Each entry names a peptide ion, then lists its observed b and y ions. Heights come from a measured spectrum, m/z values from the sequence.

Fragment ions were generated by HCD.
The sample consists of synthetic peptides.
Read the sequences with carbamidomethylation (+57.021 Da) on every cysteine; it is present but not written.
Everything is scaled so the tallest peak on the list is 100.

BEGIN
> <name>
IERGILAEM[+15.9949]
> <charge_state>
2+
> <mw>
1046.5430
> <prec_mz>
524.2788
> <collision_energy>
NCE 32
(166.053 m/z, 100) [y(1)]
(243.134 m/z, 2) [b(2)]
(295.096 m/z, 11) [y(2)]
(366.133 m/z, 8) [y(3)]
(377.235 m/z, 1) [b(7)++]
(399.235 m/z, 6) [b(3)]
(441.756 m/z, 1) [b(8)++]
(456.257 m/z, 4) [b(4)]
(479.217 m/z, 3) [y(4)]
(569.341 m/z, 20) [b(5)]
(682.425 m/z, 44) [b(6)]
(753.462 m/z, 56) [b(7)]
(805.424 m/z, 3) [y(7)]
(882.504 m/z, 56) [b(8)]
(934.466 m/z, 3) [y(8)]
END

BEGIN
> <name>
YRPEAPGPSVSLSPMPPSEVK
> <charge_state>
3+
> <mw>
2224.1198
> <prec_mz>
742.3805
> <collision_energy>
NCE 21
(147.113 m/z, 14) [y(1)]
(328.684 m/z, 8) [y(6)++]
(442.731 m/z, 31) [y(8)++]
(486.247 m/z, 15) [y(9)++]
(571.285 m/z, 23) [b(11)++]
(586.305 m/z, 5) [y(11)++]
(617.304 m/z, 16) [b(5)]
(627.828 m/z, 25) [b(12)++]
(656.361 m/z, 35) [y(6)]
(671.344 m/z, 99) [b(13)++]
(714.357 m/z, 10) [b(6)]
(727.882 m/z, 5) [y(14)++]
(785.390 m/z, 21) [b(15)++]
(804.919 m/z, 9) [y(16)++]
(884.455 m/z, 100) [y(8)]
(955.463 m/z, 7) [b(9)]
(971.487 m/z, 62) [y(9)]
(990.480 m/z, 8) [b(19)++]
(1040.014 m/z, 7) [b(20)++]
(1054.532 m/z, 8) [b(10)]
(1084.571 m/z, 8) [y(10)]
(1141.564 m/z, 5) [b(11)]
(1171.603 m/z, 8) [y(11)]
(1254.648 m/z, 11) [b(12)]
(1341.680 m/z, 12) [b(13)]
END

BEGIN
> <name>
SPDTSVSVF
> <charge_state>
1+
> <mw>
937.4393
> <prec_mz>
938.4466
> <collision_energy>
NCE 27
(166.086 m/z, 2) [y(1)]
(185.092 m/z, 9) [b(2)]
(265.155 m/z, 5) [y(2)]
(300.119 m/z, 26) [b(3)]
(352.187 m/z, 4) [y(3)]
(401.167 m/z, 95) [b(4)]
(451.255 m/z, 3) [y(4)]
(488.199 m/z, 71) [b(5)]
(538.287 m/z, 2) [y(5)]
(587.267 m/z, 100) [b(6)]
(674.299 m/z, 83) [b(7)]
(773.368 m/z, 55) [b(8)]
(851.415 m/z, 4) [y(8)]
END

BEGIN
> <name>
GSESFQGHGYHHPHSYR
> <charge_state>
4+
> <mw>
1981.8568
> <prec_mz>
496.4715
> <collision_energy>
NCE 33
(145.061 m/z, 27) [b(2)]
(175.119 m/z, 11) [y(1)]
(274.103 m/z, 3) [b(3)]
(281.640 m/z, 11) [y(4)++]
(330.167 m/z, 68) [y(5)++]
(338.182 m/z, 3) [y(2)]
(361.135 m/z, 2) [b(4)]
(398.696 m/z, 15) [y(6)++]
(425.214 m/z, 17) [y(3)]
(430.867 m/z, 9) [y(10)+++]
(449.875 m/z, 14) [y(11)+++]
(467.226 m/z, 8) [y(7)++]
(492.561 m/z, 11) [y(12)+++]
(541.583 m/z, 21) [y(13)+++]
(548.757 m/z, 4) [y(8)++]
(562.273 m/z, 16) [y(4)]
(570.594 m/z, 54) [y(14)+++]
(577.268 m/z, 31) [y(9)++]
(613.608 m/z, 16) [y(15)+++]
(645.797 m/z, 18) [y(10)++]
(659.326 m/z, 100) [y(5)]
(674.308 m/z, 54) [y(11)++]
(738.337 m/z, 13) [y(12)++]
(796.385 m/z, 12) [y(6)]
(811.872 m/z, 6) [y(13)++]
(933.444 m/z, 4) [y(7)]
(1153.529 m/z, 3) [y(9)]
END

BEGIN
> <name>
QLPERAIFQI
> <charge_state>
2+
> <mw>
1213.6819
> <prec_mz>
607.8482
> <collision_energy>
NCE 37
(132.102 m/z, 6) [y(1)]
(242.150 m/z, 19) [b(2)]
(260.160 m/z, 3) [y(2)]
(407.229 m/z, 1) [y(3)]
(624.346 m/z, 2) [b(5)]
(695.383 m/z, 4) [b(6)]
(747.451 m/z, 6) [y(6)]
(808.468 m/z, 5) [b(7)]
(876.494 m/z, 2) [y(7)]
(955.536 m/z, 7) [b(8)]
(973.547 m/z, 100) [y(8)]
(1083.595 m/z, 3) [b(9)]
(1086.631 m/z, 2) [y(9)]
END

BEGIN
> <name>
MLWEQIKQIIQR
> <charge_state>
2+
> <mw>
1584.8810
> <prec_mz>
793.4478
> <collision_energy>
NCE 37
(175.119 m/z, 45) [y(1)]
(245.132 m/z, 32) [b(2)]
(303.178 m/z, 22) [y(2)]
(393.253 m/z, 8) [y(6)++]
(416.262 m/z, 25) [y(3)]
(431.211 m/z, 21) [b(3)]
(529.346 m/z, 30) [y(4)]
(560.254 m/z, 14) [b(4)]
(578.346 m/z, 13) [y(9)++]
(657.404 m/z, 55) [y(5)]
(671.385 m/z, 22) [y(10)++]
(727.928 m/z, 9) [y(11)++]
(785.499 m/z, 100) [y(6)]
(898.583 m/z, 65) [y(7)]
(1026.642 m/z, 65) [y(8)]
(1155.684 m/z, 83) [y(9)]
(1341.764 m/z, 50) [y(10)]
END

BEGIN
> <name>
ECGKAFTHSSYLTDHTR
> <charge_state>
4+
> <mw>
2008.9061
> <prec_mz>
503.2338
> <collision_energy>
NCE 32
(175.119 m/z, 16) [y(1)]
(207.116 m/z, 44) [y(3)++]
(264.630 m/z, 15) [y(4)++]
(276.167 m/z, 37) [y(2)]
(290.081 m/z, 10) [b(2)]
(315.154 m/z, 21) [y(5)++]
(371.696 m/z, 14) [y(6)++]
(406.195 m/z, 26) [y(10)+++]
(413.226 m/z, 76) [y(3)]
(439.878 m/z, 5) [y(11)+++]
(453.227 m/z, 13) [y(7)++]
(466.208 m/z, 2) [b(8)++]
(488.900 m/z, 6) [y(12)+++]
(496.743 m/z, 18) [y(8)++]
(509.724 m/z, 2) [b(9)++]
(512.579 m/z, 15) [y(13)+++]
(528.253 m/z, 70) [y(4)]
(540.259 m/z, 41) [y(9)++]
(553.240 m/z, 8) [b(10)++]
(555.278 m/z, 5) [y(14)+++]
(574.285 m/z, 20) [y(15)+++]
(608.789 m/z, 27) [y(10)++]
(627.628 m/z, 7) [y(16)+++]
(629.300 m/z, 100) [y(5)]
(634.772 m/z, 7) [b(11)++]
(659.313 m/z, 17) [y(11)++]
(691.314 m/z, 3) [b(12)++]
(732.847 m/z, 6) [y(12)++]
(742.384 m/z, 30) [y(6)]
(768.365 m/z, 18) [y(13)++]
(905.448 m/z, 13) [y(7)]
(992.480 m/z, 10) [y(8)]
(1079.512 m/z, 13) [y(9)]
END

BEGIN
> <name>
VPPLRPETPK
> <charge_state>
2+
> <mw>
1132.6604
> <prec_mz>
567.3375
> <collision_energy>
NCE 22
(147.113 m/z, 1) [y(1)]
(197.128 m/z, 25) [b(2)]
(244.166 m/z, 9) [y(2)]
(294.181 m/z, 1) [b(3)]
(345.213 m/z, 7) [y(3)]
(469.277 m/z, 12) [y(8)++]
(494.285 m/z, 1) [b(9)++]
(517.803 m/z, 100) [y(9)++]
(563.366 m/z, 2) [b(5)]
(571.309 m/z, 3) [y(5)]
(727.410 m/z, 1) [y(6)]
(789.462 m/z, 7) [b(7)]
(840.494 m/z, 2) [y(7)]
(890.509 m/z, 9) [b(8)]
(937.547 m/z, 53) [y(8)]
(1034.599 m/z, 2) [y(9)]
END